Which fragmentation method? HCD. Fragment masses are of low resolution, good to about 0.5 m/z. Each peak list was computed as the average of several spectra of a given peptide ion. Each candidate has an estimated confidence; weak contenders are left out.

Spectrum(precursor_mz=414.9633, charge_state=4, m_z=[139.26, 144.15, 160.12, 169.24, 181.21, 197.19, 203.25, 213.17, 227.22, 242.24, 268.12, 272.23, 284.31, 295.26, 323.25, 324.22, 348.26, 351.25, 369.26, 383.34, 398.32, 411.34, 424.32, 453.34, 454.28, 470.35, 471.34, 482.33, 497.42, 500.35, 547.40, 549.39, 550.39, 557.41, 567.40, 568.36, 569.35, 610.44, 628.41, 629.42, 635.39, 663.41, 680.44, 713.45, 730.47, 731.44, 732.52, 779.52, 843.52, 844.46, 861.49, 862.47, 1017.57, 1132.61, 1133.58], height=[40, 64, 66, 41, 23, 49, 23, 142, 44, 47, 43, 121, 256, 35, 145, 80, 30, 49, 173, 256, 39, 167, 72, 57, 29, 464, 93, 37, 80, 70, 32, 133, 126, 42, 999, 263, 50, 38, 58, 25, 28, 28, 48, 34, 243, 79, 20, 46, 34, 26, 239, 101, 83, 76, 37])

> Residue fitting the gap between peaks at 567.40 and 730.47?
The two peaks differ by 163.07; this matches tyrosine (Y), residue mass 163.06.

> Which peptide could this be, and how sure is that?
WLKPDGVMYPSHAR [99%]

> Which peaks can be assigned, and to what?
m/z 567.40: y5
m/z 470.35: y4
m/z 568.36: y5 isotope
m/z 383.34: y3
m/z 284.31: y5^2
m/z 730.47: y6
m/z 861.49: y7
m/z 411.34: b3-NH3
m/z 549.39: y5-H2O
m/z 272.23: a2
m/z 862.47: y7 isotope
m/z 471.34: y4 isotope
m/z 1017.57: y9
m/z 497.42: a4
m/z 731.44: y6 isotope
m/z 1132.61: y10
m/z 500.35: y9-H2O^2
m/z 680.44: b6-NH3
m/z 779.52: b7-NH3
m/z 1133.58: y10 isotope
m/z 843.52: y7-H2O
m/z 713.45: y6-NH3

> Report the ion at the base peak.
That peak, m/z 567.40, is y5: the last 5 residues (PSHAR), charge 1+.

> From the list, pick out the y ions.
y3, y4, y5, y6, y7, y9 and y10.

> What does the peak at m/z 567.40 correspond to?
Peak at m/z 567.40, assigned y5: the last 5 residues (PSHAR), charge 1+.